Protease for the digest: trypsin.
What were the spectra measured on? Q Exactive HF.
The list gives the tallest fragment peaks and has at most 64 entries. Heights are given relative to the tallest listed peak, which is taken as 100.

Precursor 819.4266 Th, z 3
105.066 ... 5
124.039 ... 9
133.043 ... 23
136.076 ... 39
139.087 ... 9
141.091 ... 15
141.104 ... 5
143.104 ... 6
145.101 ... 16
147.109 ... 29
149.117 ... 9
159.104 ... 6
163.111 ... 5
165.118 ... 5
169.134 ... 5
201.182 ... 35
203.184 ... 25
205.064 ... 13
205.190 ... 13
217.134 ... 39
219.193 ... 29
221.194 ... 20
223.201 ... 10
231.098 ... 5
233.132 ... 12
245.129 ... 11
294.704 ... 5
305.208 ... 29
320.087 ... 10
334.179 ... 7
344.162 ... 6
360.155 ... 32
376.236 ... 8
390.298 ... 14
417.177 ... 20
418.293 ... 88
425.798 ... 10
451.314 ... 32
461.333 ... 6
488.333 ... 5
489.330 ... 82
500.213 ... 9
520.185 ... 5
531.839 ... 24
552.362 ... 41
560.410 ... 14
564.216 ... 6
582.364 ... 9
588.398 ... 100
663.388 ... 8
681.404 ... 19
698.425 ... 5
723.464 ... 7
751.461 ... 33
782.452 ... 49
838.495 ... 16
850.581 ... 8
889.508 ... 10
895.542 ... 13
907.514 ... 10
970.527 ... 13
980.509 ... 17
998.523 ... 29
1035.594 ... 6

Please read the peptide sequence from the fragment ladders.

The precursor has m/z 819.4266 and charge 3+, which gives a neutral mass of 2455.258 Da.

y ladder as read from the C-terminus, with water plus a proton (19.018) as the base:
y1 451.314: +432.296 = K(+304.21)
y2 552.362: +101.048 = T
y3 681.404: +129.042 = E
y4 782.452: +101.048 = T
y5 895.542: +113.090 = L/I
Remaining mass between the last y ion and MH+: 1560.72 = a gap that this step does not resolve

b ladder as read from the N-terminus, with a proton (1.007) as the base:
b1 418.293: +417.286 = L/I with the terminal +304.21
b2 489.330: +71.037 = A
b3 588.398: +99.068 = V
b4 751.461: +163.063 = Y
b5 838.495: +87.034 = S
b6 998.523: +160.028 = C(+57.02)

From b 998.523, y 895.542 and the neutral mass: 563.21 = a gap that this step does not resolve

The steps fix [iTRAQ8plex]-LAVYSC[Carbamidomethyl]<gap 563.21>LTETK[iTRAQ8plex], where a mass stands for residues that they leave open. Any L could be I.

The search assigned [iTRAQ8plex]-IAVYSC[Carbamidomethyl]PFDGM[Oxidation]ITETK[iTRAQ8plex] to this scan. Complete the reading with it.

PFDGM[Oxidation] weighs 563.205, for the gap of 563.21.
The whole peptide comes to 2455.259 Da, against 2455.258 measured.

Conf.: 99%
Peak labels: [(451.314, "y1"), (552.362, "y2"), (681.404, "y3"), (782.452, "y4"), (895.542, "y5"), (418.293, "b1"), (489.330, "b2"), (588.398, "b3"), (751.461, "b4"), (838.495, "b5"), (998.523, "b6"), (663.388, "y3-18"), (1035.594, "y7-64"), (980.509, "b6-18"), (390.298, "a1"), (461.333, "a2"), (723.464, "a4"), (970.527, "a6"), (205.064, "internal GM[Oxidation]"), (217.134, "internal PF-28"), (231.098, "internal TE"), (245.129, "internal PF"), (320.087, "internal DGM[Oxidation]"), (360.155, "internal PFD"), (417.177, "internal PFDG"), (520.185, "internal C[Carbamidomethyl]PFD"), (133.043, "imm(C(cam))"), (136.076, "imm(Y)"), (305.208, "intact tag")]